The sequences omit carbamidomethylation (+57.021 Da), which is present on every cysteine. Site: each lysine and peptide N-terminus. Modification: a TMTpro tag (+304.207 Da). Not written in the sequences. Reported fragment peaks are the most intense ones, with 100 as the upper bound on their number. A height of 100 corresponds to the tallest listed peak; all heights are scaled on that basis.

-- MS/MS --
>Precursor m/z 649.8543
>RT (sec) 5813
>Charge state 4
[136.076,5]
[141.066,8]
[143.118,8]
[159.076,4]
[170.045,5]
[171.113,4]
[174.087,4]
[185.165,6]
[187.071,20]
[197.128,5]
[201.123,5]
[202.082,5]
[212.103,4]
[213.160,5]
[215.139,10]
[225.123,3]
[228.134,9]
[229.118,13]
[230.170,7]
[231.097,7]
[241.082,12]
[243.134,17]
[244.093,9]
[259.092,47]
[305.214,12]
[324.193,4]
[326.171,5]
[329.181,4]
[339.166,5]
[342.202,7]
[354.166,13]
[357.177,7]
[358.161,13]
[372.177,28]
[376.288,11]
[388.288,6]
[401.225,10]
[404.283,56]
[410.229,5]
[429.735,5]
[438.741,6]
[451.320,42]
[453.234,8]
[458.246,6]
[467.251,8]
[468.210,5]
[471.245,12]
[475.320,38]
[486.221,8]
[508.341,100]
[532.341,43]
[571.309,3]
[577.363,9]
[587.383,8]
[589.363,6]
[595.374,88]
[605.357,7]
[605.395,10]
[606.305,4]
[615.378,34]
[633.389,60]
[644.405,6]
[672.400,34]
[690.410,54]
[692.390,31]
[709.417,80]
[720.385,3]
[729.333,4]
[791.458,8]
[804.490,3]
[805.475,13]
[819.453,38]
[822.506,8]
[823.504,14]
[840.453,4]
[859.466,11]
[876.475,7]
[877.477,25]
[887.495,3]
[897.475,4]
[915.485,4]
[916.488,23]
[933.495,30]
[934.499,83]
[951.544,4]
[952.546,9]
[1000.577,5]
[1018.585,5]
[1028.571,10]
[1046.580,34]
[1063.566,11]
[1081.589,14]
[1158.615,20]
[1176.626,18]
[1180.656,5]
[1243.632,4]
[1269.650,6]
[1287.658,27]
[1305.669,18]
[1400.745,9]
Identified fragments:
  451.320 y1+ +K
  508.341 y2+ +G
  595.374 y3+ +S
  709.417 y4+ +N
  822.506 y5+ +L
  951.544 y6+ +E
  404.283 b1+ +V
  475.320 b2+ +A
  532.341 b3+ +G
  633.389 b4+ +T
  690.410 b5+ +G
  819.453 b6+ +E
  876.475 b7+ +G
  933.495 b8+ +G
  1046.580 b9+ +L
  577.363 y3-H2O+
  692.390 y4-NH3+
  804.490 y5-H2O+
  805.475 y5-NH3+
  1063.566 y7-NH3+
  615.378 b4-H2O+
  672.400 b5-H2O+
  915.485 b8-H2O+
  1028.571 b9-H2O+
  376.288 a1+
  605.395 a4+
  791.458 a6+
  1018.585 a9+
  141.066 int GT-H2O
  143.118 int GL-CO
  159.076 int GT
  171.113 int GL
  174.087 int NS-CO
  185.165 int LV-CO
  187.071 int GE
  201.123 int VE-CO
  202.082 int NS
  213.160 int LV
  215.139 int LE-CO
  225.123 int LE-H2O
  228.134 int LN
  229.118 int VE
  231.097 int EE-CO
  241.082 int EE-H2O
  243.134 int LE
  244.093 int GEG
  259.092 int EE
  324.193 int ELV-H2O
  339.166 int ELN-H2O
  342.202 int ELV
  354.166 int LEE-H2O
  357.177 int ELN
  358.161 int VEE
  372.177 int LEE
  471.245 int EELV
  486.221 int EELN
  305.214 cleaved tag
Candidate peptides:
1. VAGTGEGGLEELVEELNSGK (prob. 99%)
Monoisotopic mass: 2595.3889 Da
Matched intensity: 73%
Cleavages seen: 15 of 19
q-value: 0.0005
Neutral mass: 2595.388 Da

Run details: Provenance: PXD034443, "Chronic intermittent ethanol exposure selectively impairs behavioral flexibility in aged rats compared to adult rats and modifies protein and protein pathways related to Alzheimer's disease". The biological material was derived from Rattus norvegicus. Proteolysis was carried out with trypsin. Which instrument? Q Exactive HF.